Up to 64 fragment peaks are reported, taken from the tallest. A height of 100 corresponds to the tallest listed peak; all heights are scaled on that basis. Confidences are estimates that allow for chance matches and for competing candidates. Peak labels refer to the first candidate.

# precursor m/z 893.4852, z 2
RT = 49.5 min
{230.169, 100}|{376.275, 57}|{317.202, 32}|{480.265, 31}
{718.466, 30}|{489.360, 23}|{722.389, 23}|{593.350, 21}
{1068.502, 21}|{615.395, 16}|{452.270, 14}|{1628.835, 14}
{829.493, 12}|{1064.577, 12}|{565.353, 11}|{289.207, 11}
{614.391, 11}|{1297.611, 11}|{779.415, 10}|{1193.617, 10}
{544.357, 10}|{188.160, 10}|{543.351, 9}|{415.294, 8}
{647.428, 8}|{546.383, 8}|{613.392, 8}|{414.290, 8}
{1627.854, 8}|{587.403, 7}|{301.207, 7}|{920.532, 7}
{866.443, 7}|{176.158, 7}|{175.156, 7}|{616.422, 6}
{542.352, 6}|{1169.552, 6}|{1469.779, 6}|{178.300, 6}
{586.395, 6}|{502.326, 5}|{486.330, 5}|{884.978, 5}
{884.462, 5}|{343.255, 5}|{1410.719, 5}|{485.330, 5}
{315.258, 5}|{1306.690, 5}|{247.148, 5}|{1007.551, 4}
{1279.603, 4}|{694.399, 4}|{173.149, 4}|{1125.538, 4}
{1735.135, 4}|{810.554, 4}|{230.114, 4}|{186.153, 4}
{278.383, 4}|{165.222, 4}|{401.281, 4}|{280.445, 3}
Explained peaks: 376.275 -> y1 +K[+229.1629], 489.360 -> y2 +L, 718.466 -> y4 +TQ, 920.532 -> y6 +SD, 1007.551 -> y7 +S, 1064.577 -> y8 +G, 1193.617 -> y9 +E, 1306.690 -> y10 +L, 1469.779 -> y11 +Y, 317.202 -> b1 +[+229.1629]-S, 480.265 -> b2 +Y, 593.350 -> b3 +L, 722.389 -> b4 +E, 779.415 -> b5 +G, 866.443 -> b6 +S, 1068.502 -> b8 +SD, 1169.552 -> b9 +T, 1297.611 -> b10 +Q, 1279.603 -> b10-H2O, 289.207 -> a1, 452.270 -> a2, 565.353 -> a3, 694.399 -> a4, 884.978 -> precursor-NH3(2+), 230.114 -> internal TQ, 230.169 -> tag ion
Top candidate: [+229.1629]-SYLEGSSDTQLK[+229.1629] 99%
Modifications: a TMT 6/10/11-plex tag on the N-terminus and a TMT 6/10/11-plex tag on K12
Chemical formula: C72[13C]8H130N16[15N]2O27
Calculated monoisotopic mass: 1784.9562 Da
Precursor error: -0.2 ppm
Intensity explained: 65%
Bond coverage: 10 of 11
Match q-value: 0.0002
Protein: Probable ATP-dependent RNA helicase DDX20 (Ddx20, Q9JJY4)
Residues: 673-684
Order not fixed by the main ion series: S7-D8

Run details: The study's record names Homo sapiens and Mus musculus. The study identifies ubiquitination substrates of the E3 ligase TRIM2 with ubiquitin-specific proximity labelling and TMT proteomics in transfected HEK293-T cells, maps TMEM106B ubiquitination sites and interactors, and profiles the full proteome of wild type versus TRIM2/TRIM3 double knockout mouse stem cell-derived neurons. The sample: method: TMT isobaric labelling, high pH reversed-phase fractionation, nanoLC-MS/MS DDA; fraction: fraction 10. Peptides were produced with trypsin as the protease. Fragmented using HCD.